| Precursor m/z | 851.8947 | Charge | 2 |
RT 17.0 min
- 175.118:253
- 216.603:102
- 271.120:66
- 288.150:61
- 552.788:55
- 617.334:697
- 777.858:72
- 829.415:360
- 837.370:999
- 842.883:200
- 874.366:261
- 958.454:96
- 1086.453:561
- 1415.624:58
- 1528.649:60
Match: MREQAEEPDAAASAAR
Confidence in the match: very likely, 90%
Monoisotopic mass: 1701.7740 Da; Mass error: +0.5 ppm; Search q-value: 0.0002; Protein's organism: Frankia alni; Precursor neutral mass: 1701.775 Da; Order not shown by the fragments: M1-R2, E3-E6, P8-D9, A10-A15
What each peak is:
175.118 → y1
271.120 → b2-NH3
288.150 → b2
617.334 → y7
777.858 → y15-NH3^2
829.415 → y9
842.883 → p-H2O^2
874.366 → b7
958.454 → y10
1086.453 → b9
1415.624 → y14
1528.649 → b15

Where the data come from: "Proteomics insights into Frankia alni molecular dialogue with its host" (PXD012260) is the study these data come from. The sample originates from Frankia alni ACN14a. Proteins briefly run into SDS-PAGE, excised as a single band, trypsin-digested; peptides analysed by nanoLC-MS/MS on a Q Exactive HF. Recorded for this sample: strain: ACN14a. Peptides were generated by digestion with trypsin.